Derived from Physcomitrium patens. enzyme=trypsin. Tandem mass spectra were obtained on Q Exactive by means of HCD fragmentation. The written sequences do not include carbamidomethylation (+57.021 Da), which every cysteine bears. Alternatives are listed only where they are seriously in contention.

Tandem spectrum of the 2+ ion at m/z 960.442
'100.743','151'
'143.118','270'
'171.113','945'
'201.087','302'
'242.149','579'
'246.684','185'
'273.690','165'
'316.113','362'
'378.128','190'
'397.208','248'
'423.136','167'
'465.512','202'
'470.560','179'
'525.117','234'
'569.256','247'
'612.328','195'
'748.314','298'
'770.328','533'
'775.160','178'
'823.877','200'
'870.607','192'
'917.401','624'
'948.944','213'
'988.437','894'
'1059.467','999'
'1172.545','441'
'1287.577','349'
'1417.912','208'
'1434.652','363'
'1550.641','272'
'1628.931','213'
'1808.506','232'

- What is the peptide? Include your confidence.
  VAAEDFDLAAFNSGDYSK [very strong]

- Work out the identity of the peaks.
  397.208 = y(3) | 569.256 = y(5) | 770.328 = y(7) | 917.401 = y(8) | 988.437 = y(9) | 1059.467 = y(10) | 1172.545 = y(11) | 1287.577 = y(12) | 1434.652 = y(13) | 171.113 = b(2) | 242.149 = b(3) | 748.314 = b(7) | 143.118 = a(2) | 201.087 = internal AE | 316.113 = internal AED | 378.128 = internal DFD